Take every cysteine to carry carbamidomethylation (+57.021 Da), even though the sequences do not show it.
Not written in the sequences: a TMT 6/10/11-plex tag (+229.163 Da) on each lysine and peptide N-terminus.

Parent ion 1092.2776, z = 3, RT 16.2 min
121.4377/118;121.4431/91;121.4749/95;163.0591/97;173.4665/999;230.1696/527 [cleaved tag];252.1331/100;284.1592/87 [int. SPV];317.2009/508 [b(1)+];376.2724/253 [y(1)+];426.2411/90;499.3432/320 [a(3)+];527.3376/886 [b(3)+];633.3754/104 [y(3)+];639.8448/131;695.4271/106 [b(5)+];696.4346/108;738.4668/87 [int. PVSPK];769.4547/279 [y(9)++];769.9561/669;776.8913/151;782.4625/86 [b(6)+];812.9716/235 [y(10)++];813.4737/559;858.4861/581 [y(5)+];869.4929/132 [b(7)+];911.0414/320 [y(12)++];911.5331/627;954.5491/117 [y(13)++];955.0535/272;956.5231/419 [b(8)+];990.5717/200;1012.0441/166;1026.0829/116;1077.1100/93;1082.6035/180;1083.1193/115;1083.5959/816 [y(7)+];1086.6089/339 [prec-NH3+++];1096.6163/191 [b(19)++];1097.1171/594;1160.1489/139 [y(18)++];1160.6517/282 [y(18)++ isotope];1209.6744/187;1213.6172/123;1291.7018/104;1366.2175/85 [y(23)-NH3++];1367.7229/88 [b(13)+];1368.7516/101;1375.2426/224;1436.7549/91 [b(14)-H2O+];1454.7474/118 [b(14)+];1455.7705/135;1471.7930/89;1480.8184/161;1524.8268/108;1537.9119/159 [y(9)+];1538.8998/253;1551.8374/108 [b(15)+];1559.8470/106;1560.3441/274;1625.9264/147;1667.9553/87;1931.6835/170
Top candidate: SPIPASSSPATAASPVSPKPQPQQEK, probability 99%
Chemical formula: C136[13C]12H243N34[15N]3O45
Calculated monoisotopic mass: 3273.8177 Da
Precursor mass error: -2.1 ppm
Matched intensity: 49%
Protein match: Meiotically up-regulated protein Msb1/Mug8 domain-containing protein (CTHT_0057410, G0SCJ0)
Location: 934-959
Species: Chaetomium thermophilum
Order taken from the database: P2-I3, P4-A5, P9-A13, P18-K19, P20-Q21, P22-Q23, Q24-E25

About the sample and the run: This one is from Thermochaetoides thermophila. Mycelium ground in liquid nitrogen, phenol extraction, trypsin digestion, TMT-10plex labelling, high-pH reversed-phase fractionation; HILIC glycopeptide enrichment with PNGase F deglycosylation; nanoLC-MS/MS data-dependent acquisition on Orbitrap. Recorded for this sample: strain: CGMCC 3.17990; material: mycelium; medium: CCM medium; time: 3 days growth; temperature: 30, 50 and 55 °C mixed in one TMT set; fraction: 14. Digested with trypsin. Setup: Q Exactive Plus, HCD.